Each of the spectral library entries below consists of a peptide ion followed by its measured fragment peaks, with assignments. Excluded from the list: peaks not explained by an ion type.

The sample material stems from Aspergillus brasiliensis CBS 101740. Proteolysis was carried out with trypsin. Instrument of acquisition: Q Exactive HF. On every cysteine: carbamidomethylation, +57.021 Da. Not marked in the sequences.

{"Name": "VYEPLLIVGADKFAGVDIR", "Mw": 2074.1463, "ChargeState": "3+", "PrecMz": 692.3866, "ions": [[175.119,274,"y1"],[183.150,185,"internal-PL-CO"],[211.144,416,"internal-PL"],[235.143,995,"a2"],[263.140,402,"b2"],[288.203,999,"y2"],[324.229,269,"internal-PLL"],[437.309,109,"internal-PLLI"],[453.271,129,"internal-EPLL"],[559.319,162,"y5"],[737.425,142,"y14(2+)"],[777.426,217,"y7"],[842.492,294,"y16(2+)"],[905.518,293,"y8"],[907.011,131,"y17(2+)"],[1148.608,516,"y11"],[1360.742,225,"y13"]]}
Confidence: 99%

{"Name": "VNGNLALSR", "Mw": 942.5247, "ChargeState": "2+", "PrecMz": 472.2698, "ions": [[72.081,999,"V immonium"],[86.097,472,"L/I immonium"],[87.056,94,"N immonium"],[112.088,56,"R-NH3 immonium"],[157.134,110,"internal-LA-CO"],[172.071,99,"internal-NG"],[175.119,333,"y1"],[185.128,108,"internal-LA"],[186.125,79,"a2"],[197.092,165,"b2-NH3"],[214.118,152,"b2"],[262.150,158,"y2"],[368.155,85,"b4-NH3"],[375.234,184,"y3"],[446.272,523,"y4"],[559.353,215,"y5"],[673.392,119,"y6"],[730.418,464,"y7"],[827.434,53,"y8-NH3"],[844.462,225,"y8"]]}
Confidence: 99%